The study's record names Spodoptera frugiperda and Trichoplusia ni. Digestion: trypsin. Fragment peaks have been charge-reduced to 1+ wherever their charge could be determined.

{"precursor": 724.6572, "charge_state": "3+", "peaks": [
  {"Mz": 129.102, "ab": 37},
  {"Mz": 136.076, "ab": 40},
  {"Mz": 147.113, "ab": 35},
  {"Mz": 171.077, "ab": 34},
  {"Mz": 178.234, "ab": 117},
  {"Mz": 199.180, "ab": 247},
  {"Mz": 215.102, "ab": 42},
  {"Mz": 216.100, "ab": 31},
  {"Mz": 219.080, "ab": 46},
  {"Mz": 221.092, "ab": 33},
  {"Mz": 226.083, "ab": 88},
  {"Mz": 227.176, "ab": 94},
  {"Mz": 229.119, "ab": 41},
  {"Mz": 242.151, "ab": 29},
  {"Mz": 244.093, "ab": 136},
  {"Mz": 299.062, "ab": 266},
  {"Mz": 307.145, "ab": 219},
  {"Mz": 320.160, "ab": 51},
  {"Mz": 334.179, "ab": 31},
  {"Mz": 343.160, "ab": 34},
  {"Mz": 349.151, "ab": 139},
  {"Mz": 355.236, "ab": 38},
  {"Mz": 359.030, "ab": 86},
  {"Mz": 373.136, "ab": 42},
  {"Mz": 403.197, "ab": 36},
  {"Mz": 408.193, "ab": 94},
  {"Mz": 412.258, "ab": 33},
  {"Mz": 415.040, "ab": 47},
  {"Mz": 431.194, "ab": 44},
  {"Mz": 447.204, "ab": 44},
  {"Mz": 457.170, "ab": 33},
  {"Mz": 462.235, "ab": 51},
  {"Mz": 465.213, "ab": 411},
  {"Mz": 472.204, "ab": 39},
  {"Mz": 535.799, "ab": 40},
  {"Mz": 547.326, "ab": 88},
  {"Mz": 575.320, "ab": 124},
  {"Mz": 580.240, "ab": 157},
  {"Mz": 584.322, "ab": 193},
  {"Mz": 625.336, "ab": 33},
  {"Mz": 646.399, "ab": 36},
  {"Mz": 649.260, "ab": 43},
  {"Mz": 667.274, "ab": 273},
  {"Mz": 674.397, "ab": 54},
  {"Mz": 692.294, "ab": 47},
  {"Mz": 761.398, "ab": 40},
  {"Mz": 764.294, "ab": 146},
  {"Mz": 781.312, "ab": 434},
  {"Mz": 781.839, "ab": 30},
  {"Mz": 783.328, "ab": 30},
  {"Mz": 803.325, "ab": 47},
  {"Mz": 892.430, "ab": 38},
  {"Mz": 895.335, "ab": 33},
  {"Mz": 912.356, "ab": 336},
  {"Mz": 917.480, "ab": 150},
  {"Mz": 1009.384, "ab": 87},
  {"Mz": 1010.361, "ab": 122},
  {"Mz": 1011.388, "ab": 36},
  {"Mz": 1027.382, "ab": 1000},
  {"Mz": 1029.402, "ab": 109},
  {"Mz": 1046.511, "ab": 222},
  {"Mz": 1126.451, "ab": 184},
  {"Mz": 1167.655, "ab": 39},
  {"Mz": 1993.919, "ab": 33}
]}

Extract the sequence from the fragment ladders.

A precursor at m/z 724.6572 with charge 3+ means a neutral mass of 2170.950 Da.

y ions, from the C-terminus, starting at water plus a proton (19.018):
y1 147.113: +128.095 = K
y2 307.145: +160.032 = C(+57.02)
y3 408.193: +101.048 = T
y4 465.213: +57.020 = G
y5 580.240: +115.027 = D
y6 667.274: +87.034 = S
y7 781.312: +114.038 = N
y8 912.356: +131.044 = M
y9 1027.382: +115.026 = D
y10 1126.451: +99.069 = V
MH+ - last y ion: 1045.51 = an unread stretch

b ladder, read from the N-terminal end, beginning with a proton (1.007):
b2 227.176: +226.169 = a mass that would fit L/I + L/I
b3 355.236: +128.060 = Q
b4 412.258: +57.022 = G
b5 575.320: +163.062 = Y
b6 674.397: +99.077 = V
b8 917.480: +243.083 = a gap, perhaps D + Q, or E + N, or G + W
b9 1046.511: +129.031 = E

Partial sequence: {226.169}QGYV{243.083}EVDMNSDGTC[Carbamidomethyl]K.

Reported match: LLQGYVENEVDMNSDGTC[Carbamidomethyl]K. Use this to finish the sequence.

- LL: calculated 226.168, observed 226.169
- EN: calculated 243.086, observed 243.083
Total: 2170.951 Da calculated, 2170.950 Da from the precursor.

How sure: 99%
Peaks accounted for: [(147.113, "y1"), (307.145, "y2"), (408.193, "y3"), (465.213, "y4"), (580.240, "y5"), (667.274, "y6"), (781.312, "y7"), (912.356, "y8"), (1027.382, "y9"), (1126.451, "y10"), (227.176, "b2"), (355.236, "b3"), (412.258, "b4"), (575.320, "b5"), (674.397, "b6"), (917.480, "b8"), (1046.511, "b9"), (129.102, "y1-H2O"), (447.204, "y4-H2O"), (649.260, "y6-H2O"), (764.294, "y7-NH3"), (895.335, "y8-NH3"), (1009.384, "y9-H2O"), (1010.361, "y9-NH3"), (199.180, "a2"), (547.326, "a5"), (215.102, "int(VD)"), (216.100, "int(EN-CO)"), (221.092, "int(GY)"), (226.083, "int(EN-H2O)"), (229.119, "int(VE)"), (242.151, "int(LQ)"), (244.093, "int(EN)"), (320.160, "int(GYV)"), (343.160, "int(VEN)"), (349.151, "int(QGY)"), (373.136, "int(ENE)"), (462.235, "int(LQGY)"), (472.204, "int(VENE)"), (136.076, "immonium Y")]